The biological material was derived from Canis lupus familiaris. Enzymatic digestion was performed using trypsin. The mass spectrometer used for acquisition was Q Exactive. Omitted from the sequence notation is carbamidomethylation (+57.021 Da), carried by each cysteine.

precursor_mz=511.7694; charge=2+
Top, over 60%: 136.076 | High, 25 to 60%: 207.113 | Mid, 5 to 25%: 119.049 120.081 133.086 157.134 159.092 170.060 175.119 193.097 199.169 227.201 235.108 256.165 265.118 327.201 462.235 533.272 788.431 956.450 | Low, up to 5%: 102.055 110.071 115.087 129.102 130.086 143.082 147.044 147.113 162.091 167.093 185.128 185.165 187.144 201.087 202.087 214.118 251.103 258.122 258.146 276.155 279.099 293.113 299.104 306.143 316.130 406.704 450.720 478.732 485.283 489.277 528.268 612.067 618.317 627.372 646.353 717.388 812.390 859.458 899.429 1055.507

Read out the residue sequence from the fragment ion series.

Precursor at m/z 511.7694 and 2+, hence neutral mass 1021.524 Da.

Take water plus a proton (19.018) as the start and read the y series from the C-terminus:
y1 147.113: +128.095 = K
y2 276.155: +129.042 = E
y3 462.235: +186.080 = W
y4 533.272: +71.037 = A
y5 646.353: +113.081 = L/I
y6 717.388: +71.035 = A
y7 788.431: +71.043 = A
y8 859.458: +71.027 = A
Beyond the last y ion, up to the whole peptide (MH+): 163.07 = Y

Reading from the N-terminal end, the b series starts at a proton (1.007):
b2 235.108: +234.101 = a gap consistent with A + Y, or F + S, or H + P
b3 306.143: +71.035 = A

Matched to YAAALAWEK, 1021.523 Da calc. The masses do not tell L from I, so that choice is not read from the ladders.

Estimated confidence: secure
Interpreted peaks: 102.055 -> immonium E, 115.087 -> internal-AA-CO, 129.102 -> y1-H2O, 130.086 -> y1-NH3, 136.076 -> immonium Y, 143.082 -> internal-AA, 147.113 -> y1, 157.134 -> internal-AL-CO, 159.092 -> immonium W, 185.128 -> internal-AL, 207.113 -> a2, 214.118 -> internal-AAA, 235.108 -> b2, 256.165 -> internal-AAL, 258.122 -> internal-AW, 258.146 -> y2-H2O, 276.155 -> y2, 306.143 -> b3, 316.130 -> internal-WE, 327.201 -> internal-AAAL, 462.235 -> y3, 533.272 -> y4, 646.353 -> y5, 717.388 -> y6, 788.431 -> y7, 859.458 -> y8